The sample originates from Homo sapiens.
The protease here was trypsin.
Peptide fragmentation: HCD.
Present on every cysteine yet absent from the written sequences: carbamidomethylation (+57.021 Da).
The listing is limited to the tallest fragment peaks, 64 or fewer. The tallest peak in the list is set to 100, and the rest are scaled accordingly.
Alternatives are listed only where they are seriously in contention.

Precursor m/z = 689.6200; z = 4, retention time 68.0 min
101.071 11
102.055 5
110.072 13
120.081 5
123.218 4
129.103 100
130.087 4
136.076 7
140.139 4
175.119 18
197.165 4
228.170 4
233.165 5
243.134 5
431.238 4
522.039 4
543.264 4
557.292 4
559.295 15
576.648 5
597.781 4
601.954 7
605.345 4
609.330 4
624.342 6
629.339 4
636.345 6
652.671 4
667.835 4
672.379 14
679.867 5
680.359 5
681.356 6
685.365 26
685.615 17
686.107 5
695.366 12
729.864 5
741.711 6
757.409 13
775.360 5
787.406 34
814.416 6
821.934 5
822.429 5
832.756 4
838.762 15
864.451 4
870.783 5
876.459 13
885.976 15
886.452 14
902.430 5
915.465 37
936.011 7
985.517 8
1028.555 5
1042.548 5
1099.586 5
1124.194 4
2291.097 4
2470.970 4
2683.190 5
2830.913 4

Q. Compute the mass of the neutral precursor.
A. Computed: 2754.451 Da. Method: (m/z − 1.00728) × 4.

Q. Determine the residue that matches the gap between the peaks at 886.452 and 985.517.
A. They sit 99.065 apart, and that matches valine (V) (residue mass 99.068).

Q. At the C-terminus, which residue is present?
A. R, that is, arginine.

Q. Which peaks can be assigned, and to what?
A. {"915.465": "y7", "787.406": "y6", "685.365": "parent-NH3++++", "175.119": "y1", "685.615": "parent-NH3++++ 13C", "885.976": "y15++", "838.762": "y22+++", "559.295": "y4", "886.452": "b8", "672.379": "y5", "757.409": "b7", "876.459": "y23+++", "695.366": "b19+++", "101.071": "imm Q", "985.517": "b9", "636.345": "b12++", "822.429": "y14++ 13C", "243.134": "internal-LE", "1028.555": "y8", "1042.548": "b19++", "576.648": "b16+++", "102.055": "imm E", "1099.586": "y9", "821.934": "y14++", "228.170": "internal-VK", "557.292": "b5", "431.238": "y3"}

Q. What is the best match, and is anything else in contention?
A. KLEADSLEVKASKEQALQDLQQQR
Estimated confidence: 99%

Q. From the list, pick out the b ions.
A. b5, b7, b8, b9, b12, b16 and b19.